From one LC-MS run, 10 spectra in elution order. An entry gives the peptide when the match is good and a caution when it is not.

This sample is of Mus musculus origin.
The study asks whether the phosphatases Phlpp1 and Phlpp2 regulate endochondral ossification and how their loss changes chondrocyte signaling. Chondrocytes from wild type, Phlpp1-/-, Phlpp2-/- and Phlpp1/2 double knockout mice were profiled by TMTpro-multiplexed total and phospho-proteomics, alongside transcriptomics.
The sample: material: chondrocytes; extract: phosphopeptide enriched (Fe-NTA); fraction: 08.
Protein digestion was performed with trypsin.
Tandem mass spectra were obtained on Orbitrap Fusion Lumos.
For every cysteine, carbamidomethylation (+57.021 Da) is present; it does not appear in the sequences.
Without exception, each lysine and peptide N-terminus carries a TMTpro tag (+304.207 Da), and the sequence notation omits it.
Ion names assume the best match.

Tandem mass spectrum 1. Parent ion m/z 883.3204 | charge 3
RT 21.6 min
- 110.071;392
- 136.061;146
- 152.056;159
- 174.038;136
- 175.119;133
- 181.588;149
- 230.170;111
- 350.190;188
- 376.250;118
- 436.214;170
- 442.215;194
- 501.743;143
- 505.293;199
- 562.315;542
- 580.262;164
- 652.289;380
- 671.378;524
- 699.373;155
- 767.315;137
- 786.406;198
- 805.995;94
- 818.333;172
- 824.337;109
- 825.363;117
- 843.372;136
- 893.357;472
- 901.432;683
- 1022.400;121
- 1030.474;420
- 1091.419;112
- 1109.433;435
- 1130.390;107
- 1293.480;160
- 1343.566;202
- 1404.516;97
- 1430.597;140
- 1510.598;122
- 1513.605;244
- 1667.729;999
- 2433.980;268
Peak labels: 901.432 -> b6; 562.315 -> b3; 671.378 -> a4; 893.357 -> y9-H3PO4; 1109.433 -> y11-H3PO4; 1030.474 -> b7; 110.071 -> imm H; 652.289 -> y6; 1343.566 -> b10-H3PO4; 505.293 -> b2; 786.406 -> b5; 442.215 -> b6-H2O 2+; 350.190 -> b4 2+; 436.214 -> y4; 580.262 -> b8 2+; 699.373 -> b4; 1430.597 -> b11-H3PO4; 767.315 -> y7; 175.119 -> y1; 1022.400 -> y10-H3PO4; 376.250 -> b1
Match: AEGHSDEES[Phospho]DSEGS[Phospho]DSESSSR
Estimated confidence: almost certain, 98%
Also possible: nothing close
Observed mass: 2646.939 Da
Residues whose order the peaks leave open: S9-S14, S16-E17

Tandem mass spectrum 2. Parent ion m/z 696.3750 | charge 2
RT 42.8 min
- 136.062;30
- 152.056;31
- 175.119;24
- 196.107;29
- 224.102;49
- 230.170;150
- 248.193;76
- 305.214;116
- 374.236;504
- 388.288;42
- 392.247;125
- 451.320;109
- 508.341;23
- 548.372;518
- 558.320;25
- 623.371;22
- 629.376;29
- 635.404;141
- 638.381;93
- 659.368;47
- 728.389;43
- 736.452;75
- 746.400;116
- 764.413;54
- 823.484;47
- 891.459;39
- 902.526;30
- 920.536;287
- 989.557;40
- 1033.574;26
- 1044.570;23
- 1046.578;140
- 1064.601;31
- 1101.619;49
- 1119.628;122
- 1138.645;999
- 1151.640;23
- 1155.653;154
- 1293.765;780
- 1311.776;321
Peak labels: 548.372 -> y2; 920.536 -> y6; 635.404 -> y3; 746.400 -> b5-H3PO4; 305.214 -> tag ion; 451.320 -> y1; 736.452 -> y4; 659.368 -> b4-H3PO4; 823.484 -> y5; 902.526 -> y6-H2O; 558.320 -> b3-H3PO4
Match: S[Phospho]PSTSPK
Estimated confidence: almost certain, 99%
Also possible: nothing close
Observed mass: 1390.735 Da
Residues whose order the peaks leave open: none

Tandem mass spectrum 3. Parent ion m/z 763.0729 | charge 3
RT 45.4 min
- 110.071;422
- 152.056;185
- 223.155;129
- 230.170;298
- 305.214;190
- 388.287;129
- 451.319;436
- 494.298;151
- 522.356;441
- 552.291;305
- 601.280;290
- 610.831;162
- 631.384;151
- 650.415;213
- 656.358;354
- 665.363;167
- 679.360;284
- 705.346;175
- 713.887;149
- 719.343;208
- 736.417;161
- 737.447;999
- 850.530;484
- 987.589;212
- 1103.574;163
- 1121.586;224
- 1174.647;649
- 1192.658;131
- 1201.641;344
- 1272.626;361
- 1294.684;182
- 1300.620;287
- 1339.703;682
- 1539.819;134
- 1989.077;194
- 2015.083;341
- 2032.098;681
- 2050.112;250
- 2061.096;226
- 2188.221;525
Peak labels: 737.447 -> y4; 1339.703 -> b9-H3PO4; 850.530 -> y5; 522.356 -> y2; 451.319 -> y1; 110.071 -> imm H; 1272.626 -> a8; 552.291 -> b7-H3PO4 2+; 601.280 -> b7 2+; 1300.620 -> b8; 650.415 -> y3; 987.589 -> y6; 719.343 -> b9 2+; 305.214 -> tag ion; 1103.574 -> b7-H3PO4; 494.298 -> y6 2+; 631.384 -> b3-H3PO4; 1539.819 -> b11-H3PO4
Match: RTS[Phospho]TQENVHLSQAK
Estimated confidence: about even, 60%
Also possible: RT[Phospho]STQENVHLSQAK (less likely, 25%); RTST[Phospho]QENVHLSQAK (less likely, 15%)
The site of the modification is ambiguous.
Observed mass: 2286.197 Da

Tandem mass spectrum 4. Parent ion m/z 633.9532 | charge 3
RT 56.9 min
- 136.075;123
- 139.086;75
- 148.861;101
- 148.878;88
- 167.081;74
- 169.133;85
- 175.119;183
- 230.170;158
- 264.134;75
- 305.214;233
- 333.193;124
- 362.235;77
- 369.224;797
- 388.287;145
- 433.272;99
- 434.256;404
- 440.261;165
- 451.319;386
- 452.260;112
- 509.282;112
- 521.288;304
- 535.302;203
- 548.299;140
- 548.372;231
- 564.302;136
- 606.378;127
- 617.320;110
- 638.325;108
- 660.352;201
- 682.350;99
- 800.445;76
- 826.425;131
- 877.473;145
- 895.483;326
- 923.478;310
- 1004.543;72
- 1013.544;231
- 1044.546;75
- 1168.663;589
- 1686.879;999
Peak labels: 369.224 -> y3; 434.256 -> b1; 923.478 -> b6-H3PO4; 305.214 -> tag ion; 535.302 -> a2; 660.352 -> b3; 175.119 -> y1; 826.425 -> b5-H3PO4; 452.260 -> y4-H3PO4; 682.350 -> y6-H3PO4
Match: EEPPS[Phospho]PVETT[Phospho]PPR
Estimated confidence: highly likely, 90%
Also possible: nothing close
Observed mass: 1898.838 Da
Residues whose order the peaks leave open: E2-P3, P4-T10

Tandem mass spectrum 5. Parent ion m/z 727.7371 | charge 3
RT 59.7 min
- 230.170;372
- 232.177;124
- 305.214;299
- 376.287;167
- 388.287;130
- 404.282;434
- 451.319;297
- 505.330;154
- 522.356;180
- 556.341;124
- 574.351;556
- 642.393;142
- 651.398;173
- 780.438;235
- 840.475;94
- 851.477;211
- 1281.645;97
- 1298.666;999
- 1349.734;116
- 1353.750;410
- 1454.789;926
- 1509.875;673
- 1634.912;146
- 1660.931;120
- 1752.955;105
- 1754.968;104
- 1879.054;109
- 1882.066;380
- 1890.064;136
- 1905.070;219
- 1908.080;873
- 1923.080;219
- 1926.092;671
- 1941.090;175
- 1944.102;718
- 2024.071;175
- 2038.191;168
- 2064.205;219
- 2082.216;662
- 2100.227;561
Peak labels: 1509.875 -> y8; 574.351 -> b3-H3PO4; 404.282 -> b1; 305.214 -> tag ion; 451.319 -> y1; 780.438 -> y4; 851.477 -> y5; 522.356 -> y2; 651.398 -> y3; 376.287 -> a1; 505.330 -> b2; 642.393 -> y6 2+; 840.475 -> y10-H3PO4 2+
Match: VTS[Phospho]PEKAEEAK
Estimated confidence: almost certain, 99%
Also possible: nothing close
Observed mass: 2180.189 Da
Residues whose order the peaks leave open: P4-E5

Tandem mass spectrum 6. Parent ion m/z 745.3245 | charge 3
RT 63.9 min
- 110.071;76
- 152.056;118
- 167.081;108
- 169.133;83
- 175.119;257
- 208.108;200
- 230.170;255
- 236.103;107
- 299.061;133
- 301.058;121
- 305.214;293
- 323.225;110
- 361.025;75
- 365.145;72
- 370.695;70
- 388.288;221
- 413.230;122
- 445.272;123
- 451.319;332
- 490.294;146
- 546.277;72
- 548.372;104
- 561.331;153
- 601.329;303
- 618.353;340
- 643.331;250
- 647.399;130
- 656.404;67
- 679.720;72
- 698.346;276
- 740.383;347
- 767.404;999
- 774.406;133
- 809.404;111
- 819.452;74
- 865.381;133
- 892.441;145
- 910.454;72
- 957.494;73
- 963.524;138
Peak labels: 740.383 -> y7; 618.353 -> b5; 305.214 -> tag ion; 175.119 -> y1; 643.331 -> y6; 208.108 -> y3-NH3 2+; 561.331 -> b4; 490.294 -> b3; 774.406 -> b7-H3PO4; 809.404 -> y8-H3PO4; 546.277 -> y5; 910.454 -> y9-H3PO4; 370.695 -> y7 2+
Match: GGAAGSS[Phospho]PEQTS[Phospho]PPGGAWR
Estimated confidence: more likely than not, 75%
Also possible: GGAAGS[Phospho]SPEQTS[Phospho]PPGGAWR (less likely, 25%)
The site of the modification is ambiguous.
Observed mass: 2232.952 Da

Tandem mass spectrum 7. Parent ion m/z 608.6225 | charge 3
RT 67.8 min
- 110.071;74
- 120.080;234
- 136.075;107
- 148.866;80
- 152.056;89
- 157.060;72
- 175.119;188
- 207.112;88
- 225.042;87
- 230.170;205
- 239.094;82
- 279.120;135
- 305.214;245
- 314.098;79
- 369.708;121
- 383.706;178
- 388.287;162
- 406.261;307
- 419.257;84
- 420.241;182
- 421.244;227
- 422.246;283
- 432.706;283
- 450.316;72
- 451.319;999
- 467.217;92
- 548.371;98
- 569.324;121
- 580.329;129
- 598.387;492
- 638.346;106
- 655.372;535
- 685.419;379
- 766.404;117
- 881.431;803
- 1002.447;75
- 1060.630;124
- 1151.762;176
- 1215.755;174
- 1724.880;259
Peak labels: 451.319 -> y1; 881.431 -> b5-H3PO4; 598.387 -> y2; 685.419 -> y3; 406.261 -> b1; 305.214 -> tag ion; 120.080 -> imm F; 569.324 -> b2; 766.404 -> b4-H3PO4; 136.075 -> imm Y; 638.346 -> b3-H3PO4
Match: TYS[Phospho]QDCSFK
Estimated confidence: almost certain, 99%
Also possible: nothing close
Observed mass: 1822.846 Da
Residues whose order the peaks leave open: S3-C6

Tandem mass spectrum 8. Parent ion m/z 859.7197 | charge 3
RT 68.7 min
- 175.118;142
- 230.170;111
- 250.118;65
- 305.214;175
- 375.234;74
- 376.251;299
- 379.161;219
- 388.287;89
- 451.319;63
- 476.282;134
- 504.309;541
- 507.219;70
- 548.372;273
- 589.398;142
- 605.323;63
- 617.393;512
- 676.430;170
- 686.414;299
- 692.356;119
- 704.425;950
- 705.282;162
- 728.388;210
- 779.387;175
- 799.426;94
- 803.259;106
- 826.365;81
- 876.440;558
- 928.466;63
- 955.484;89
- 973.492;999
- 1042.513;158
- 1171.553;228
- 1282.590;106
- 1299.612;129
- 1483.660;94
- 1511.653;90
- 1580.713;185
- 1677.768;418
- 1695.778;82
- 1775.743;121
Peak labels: 973.492 -> y9; 704.425 -> b4; 876.440 -> y8; 504.309 -> b2; 617.393 -> b3; 376.251 -> b1; 686.414 -> b4-H2O; 1171.553 -> y11-H3PO4; 779.387 -> y7; 305.214 -> tag ion; 676.430 -> a4; 1042.513 -> y10-H3PO4; 589.398 -> a3; 175.118 -> y1; 476.282 -> y4; 1299.612 -> y12-H3PO4; 1775.743 -> y16-H3PO4; 692.356 -> y6; 955.484 -> y9-H2O; 375.234 -> y3; 605.323 -> y5
Match: AQLSPPS[Phospho]DQES[Phospho]PPSSETSIR
Estimated confidence: highly likely, 85%
Also possible: AQLS[Phospho]PPSDQES[Phospho]PPSSETSIR (less likely, 10%)
The site of the modification is ambiguous.
Observed mass: 2576.137 Da
Residues whose order the peaks leave open: P5-S11, S18-I19

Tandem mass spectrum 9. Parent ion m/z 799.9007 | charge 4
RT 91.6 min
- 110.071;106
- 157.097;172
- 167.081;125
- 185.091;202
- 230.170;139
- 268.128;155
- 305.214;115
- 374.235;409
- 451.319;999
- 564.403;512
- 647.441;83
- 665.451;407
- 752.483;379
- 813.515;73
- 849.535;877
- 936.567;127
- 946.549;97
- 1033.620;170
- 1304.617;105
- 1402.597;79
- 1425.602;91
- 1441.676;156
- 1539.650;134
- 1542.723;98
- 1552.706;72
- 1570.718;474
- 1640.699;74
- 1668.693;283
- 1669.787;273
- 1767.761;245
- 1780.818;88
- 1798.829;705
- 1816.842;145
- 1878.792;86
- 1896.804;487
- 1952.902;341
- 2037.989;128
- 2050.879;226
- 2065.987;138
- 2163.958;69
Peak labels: 451.319 -> y1; 849.535 -> y5; 1798.829 -> b15-H3PO4; 564.403 -> y2; 1896.804 -> b15; 1570.718 -> b13-H3PO4; 665.451 -> y3; 752.483 -> y4; 1952.902 -> b17-H3PO4; 1668.693 -> b13; 1669.787 -> b14-H3PO4; 1767.761 -> b14; 2050.879 -> b17; 185.091 -> internal PS; 157.097 -> internal PS-CO; 1033.620 -> y7; 1441.676 -> b12-H3PO4; 2065.987 -> b18-H3PO4; 1539.650 -> b12; 936.567 -> y6; 167.081 -> internal PS-H2O; 305.214 -> tag ion; 110.071 -> imm H; 1304.617 -> b11-H3PO4; 1878.792 -> b15-H2O; 647.441 -> y3-H2O; 1402.597 -> b11; 1640.699 -> a13; 2163.958 -> b18
Match: S[Phospho]PGSGSQSSGWHEVEPGLPSPSTLK
Estimated confidence: highly likely, 95%
Also possible: nothing close
Observed mass: 3195.574 Da
Residues whose order the peaks leave open: S1-W11, P16-G17

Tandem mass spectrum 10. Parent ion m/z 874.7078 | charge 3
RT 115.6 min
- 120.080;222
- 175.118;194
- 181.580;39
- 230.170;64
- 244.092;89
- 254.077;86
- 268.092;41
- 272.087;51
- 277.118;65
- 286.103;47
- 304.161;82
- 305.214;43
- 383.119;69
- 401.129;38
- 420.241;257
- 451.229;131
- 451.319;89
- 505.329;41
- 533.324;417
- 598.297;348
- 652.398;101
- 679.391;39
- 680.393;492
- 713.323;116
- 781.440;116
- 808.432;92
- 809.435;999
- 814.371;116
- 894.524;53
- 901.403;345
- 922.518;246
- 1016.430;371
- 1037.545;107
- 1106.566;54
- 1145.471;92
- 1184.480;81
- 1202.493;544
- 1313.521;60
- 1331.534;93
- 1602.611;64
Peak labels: 809.435 -> b4; 1202.493 -> y10; 680.393 -> b3; 533.324 -> b2; 1016.430 -> y8; 598.297 -> y4; 901.403 -> y7; 420.241 -> b1; 922.518 -> b5; 120.080 -> imm F; 175.118 -> y1; 451.229 -> y3; 781.440 -> a4; 814.371 -> y6; 713.323 -> y5; 1037.545 -> b6; 652.398 -> a3; 1331.534 -> y11; 1145.471 -> y9; 304.161 -> y2; 1184.480 -> y10-H2O; 277.118 -> internal FE; 1602.611 -> y14-H3PO4; 1313.521 -> y11-H2O; 1106.566 -> b7-H3PO4; 894.524 -> a5; 305.214 -> tag ion; 505.329 -> a2
Match: DLFELDS[Phospho]SEGEDSTDFFER
Estimated confidence: about even, 60%
Also possible: DLFELDSS[Phospho]EGEDSTDFFER (about even, 40%)
The site of the modification is ambiguous.
Observed mass: 2621.102 Da